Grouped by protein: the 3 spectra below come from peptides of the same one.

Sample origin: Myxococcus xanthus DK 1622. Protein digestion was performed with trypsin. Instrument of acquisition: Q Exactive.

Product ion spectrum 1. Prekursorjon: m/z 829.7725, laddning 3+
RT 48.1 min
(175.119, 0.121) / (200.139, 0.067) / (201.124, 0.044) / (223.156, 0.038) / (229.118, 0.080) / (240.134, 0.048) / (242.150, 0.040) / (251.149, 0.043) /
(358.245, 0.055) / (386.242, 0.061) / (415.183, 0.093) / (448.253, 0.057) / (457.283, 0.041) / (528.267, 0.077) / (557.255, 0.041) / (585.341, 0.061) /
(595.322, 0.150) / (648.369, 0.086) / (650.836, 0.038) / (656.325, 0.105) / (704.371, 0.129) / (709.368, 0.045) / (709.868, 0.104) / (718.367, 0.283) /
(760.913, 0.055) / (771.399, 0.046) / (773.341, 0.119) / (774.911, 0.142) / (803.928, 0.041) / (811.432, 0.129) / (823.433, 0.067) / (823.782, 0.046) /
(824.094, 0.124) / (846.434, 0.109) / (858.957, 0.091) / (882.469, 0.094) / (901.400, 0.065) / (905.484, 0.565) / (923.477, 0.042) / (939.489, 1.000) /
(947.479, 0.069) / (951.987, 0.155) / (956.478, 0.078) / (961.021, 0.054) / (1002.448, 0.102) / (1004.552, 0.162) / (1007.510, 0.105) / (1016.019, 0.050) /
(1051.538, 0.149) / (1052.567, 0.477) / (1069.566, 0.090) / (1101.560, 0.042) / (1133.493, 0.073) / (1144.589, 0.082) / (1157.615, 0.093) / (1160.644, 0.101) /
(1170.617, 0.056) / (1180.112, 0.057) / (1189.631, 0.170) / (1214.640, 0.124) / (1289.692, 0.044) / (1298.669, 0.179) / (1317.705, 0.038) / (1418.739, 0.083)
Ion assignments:
175.119  y1 +R
448.253  y4 +TTA
648.369  y6 +SI
811.432  y7 +Y
882.469  y8 +A
939.489  y9 +G
1052.567  y10 +I
1189.631  y11 +H
595.322  y11 2+
1317.705  y12 +Q
1418.739  y13 +T
709.868  y13 2+
823.433  y16 2+ +GGI
858.957  y17 2+ +A
923.477  y18 2+ +E
951.987  y19 2+ +G
1016.019  y20 2+ +Q
1051.538  y21 2+ +A
1144.589  y23 2+ +SV
1180.112  y24 2+ +A
200.139  b2 +KA
386.242  b4 +SV
457.283  b5 +A
585.341  b6 +Q
771.399  b8 +GE
956.478  b11 +AGG
1069.566  b12 +I
1170.617  b13 +T
1298.669  b14 +Q
718.367  b15 2+ +H
774.911  b16 2+ +I
650.836  y12-NH3 2+
1007.510  y20-NH3 2+
709.368  b15-H2O 2+
358.245  a4
824.094  parent-NH3 3+
201.124  internal-SI
223.156  internal-HI-CO
242.150  internal-IGA
251.149  internal-HI
Possible peptides: {"KASVAQGEAGGITQHIGAYSITTAR": "99%"}

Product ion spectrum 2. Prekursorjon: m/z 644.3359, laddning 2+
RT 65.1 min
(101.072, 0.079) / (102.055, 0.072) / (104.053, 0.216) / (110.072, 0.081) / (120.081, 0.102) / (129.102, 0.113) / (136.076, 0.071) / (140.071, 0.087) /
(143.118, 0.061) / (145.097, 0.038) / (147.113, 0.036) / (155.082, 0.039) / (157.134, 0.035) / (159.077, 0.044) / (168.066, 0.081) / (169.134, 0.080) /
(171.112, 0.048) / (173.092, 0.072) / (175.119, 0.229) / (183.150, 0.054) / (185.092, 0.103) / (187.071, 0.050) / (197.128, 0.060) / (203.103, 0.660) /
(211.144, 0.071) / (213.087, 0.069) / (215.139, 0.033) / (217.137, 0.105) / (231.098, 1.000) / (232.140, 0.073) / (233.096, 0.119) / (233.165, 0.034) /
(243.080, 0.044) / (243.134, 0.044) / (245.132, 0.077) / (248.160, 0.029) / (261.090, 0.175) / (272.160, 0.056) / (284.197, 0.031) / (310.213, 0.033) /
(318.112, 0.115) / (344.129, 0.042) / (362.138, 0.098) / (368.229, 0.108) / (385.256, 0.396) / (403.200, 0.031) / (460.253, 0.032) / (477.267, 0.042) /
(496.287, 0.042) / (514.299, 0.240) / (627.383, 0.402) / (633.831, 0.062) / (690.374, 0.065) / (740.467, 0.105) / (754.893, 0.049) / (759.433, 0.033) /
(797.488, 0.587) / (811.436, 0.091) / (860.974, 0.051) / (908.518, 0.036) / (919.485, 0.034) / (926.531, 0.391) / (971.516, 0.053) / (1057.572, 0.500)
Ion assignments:
175.119  y1 +R
385.256  y3 +PI
514.299  y4 +E
627.383  y5 +L
740.467  y6 +L
797.488  y7 +G
926.531  y8 +E
1057.572  y9 +M
231.098  b2 +TE
362.138  b3 +M
368.229  y3-NH3
496.287  y4-H2O
908.518  y8-H2O
213.087  b2-H2O
344.129  b3-H2O
203.103  a2
143.118  internal-GL-CO
159.077  internal-EG-CO
171.112  internal-GL
183.150  internal-PI-CO
187.071  internal-EG
211.144  internal-PI
215.139  internal-LE-CO
233.096  internal-EM-CO
243.080  internal-EM-H2O
243.134  internal-LE
261.090  internal-EM
284.197  internal-GLL
318.112  internal-MEG
102.055  imm E
104.053  imm M
Possible peptides: {"TEMEGLLEPIR": "99%"}

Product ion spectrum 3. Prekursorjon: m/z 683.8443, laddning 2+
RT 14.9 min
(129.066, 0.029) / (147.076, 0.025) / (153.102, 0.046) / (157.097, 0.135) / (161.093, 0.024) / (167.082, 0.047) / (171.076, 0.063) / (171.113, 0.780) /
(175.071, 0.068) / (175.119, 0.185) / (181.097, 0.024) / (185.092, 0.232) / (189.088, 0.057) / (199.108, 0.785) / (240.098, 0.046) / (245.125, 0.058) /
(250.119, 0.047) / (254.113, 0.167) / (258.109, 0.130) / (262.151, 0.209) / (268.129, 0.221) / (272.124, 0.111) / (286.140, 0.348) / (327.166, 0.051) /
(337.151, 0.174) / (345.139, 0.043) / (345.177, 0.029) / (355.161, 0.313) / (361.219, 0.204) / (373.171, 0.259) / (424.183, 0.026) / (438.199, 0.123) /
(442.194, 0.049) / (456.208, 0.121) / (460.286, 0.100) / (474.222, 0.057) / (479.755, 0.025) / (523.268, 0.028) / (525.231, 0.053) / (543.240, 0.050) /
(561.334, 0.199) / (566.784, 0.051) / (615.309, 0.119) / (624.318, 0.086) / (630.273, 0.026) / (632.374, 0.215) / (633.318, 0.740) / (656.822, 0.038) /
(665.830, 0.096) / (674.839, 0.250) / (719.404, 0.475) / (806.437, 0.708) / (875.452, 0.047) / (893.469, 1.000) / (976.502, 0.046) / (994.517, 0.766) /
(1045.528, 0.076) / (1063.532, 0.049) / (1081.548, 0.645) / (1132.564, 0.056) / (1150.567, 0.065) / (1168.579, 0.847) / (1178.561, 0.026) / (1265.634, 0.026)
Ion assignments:
175.119  y1 +R
262.151  y2 +S
361.219  y3 +V
460.286  y4 +V
561.334  y5 +T
632.374  y6 +A
719.404  y7 +S
806.437  y8 +S
893.469  y9 +S
994.517  y10 +T
1081.548  y11 +S
1168.579  y12 +S
1265.634  y13 +P
633.318  y13 2+
199.108  b2 +TP
286.140  b3 +S
373.171  b4 +S
474.222  b5 +T
245.125  y2-NH3
875.452  y9-H2O
976.502  y10-H2O
1063.532  y11-H2O
1150.567  y12-H2O
624.318  y13-H2O 2+
181.097  b2-H2O
268.129  b3-H2O
355.161  b4-H2O
456.208  b5-H2O
543.240  b6-H2O
630.273  b7-H2O
171.113  a2
345.177  a4
674.839  parent-H2O 2+
147.076  internal-SS-CO
157.097  internal-PS-CO
161.093  internal-ST-CO
167.082  internal-PS-H2O
171.076  internal-ST-H2O
175.071  internal-SS
185.092  internal-PS
189.088  internal-ST
254.113  internal-PSS-H2O
272.124  internal-PSS
Possible peptides: {"TPSSTSSSATVVSR": "99%"}

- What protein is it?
  Translation initiation factor IF-2 (infB, Q1DAM6).

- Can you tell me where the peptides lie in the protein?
  TPSSTSSSATVVSR (232-245), KASVAQGEAGGITQHIGAYSITTAR (594-618), TEMEGLLEPIR (962-972).

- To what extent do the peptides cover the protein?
  50 of 1072 residues; coverage 5%.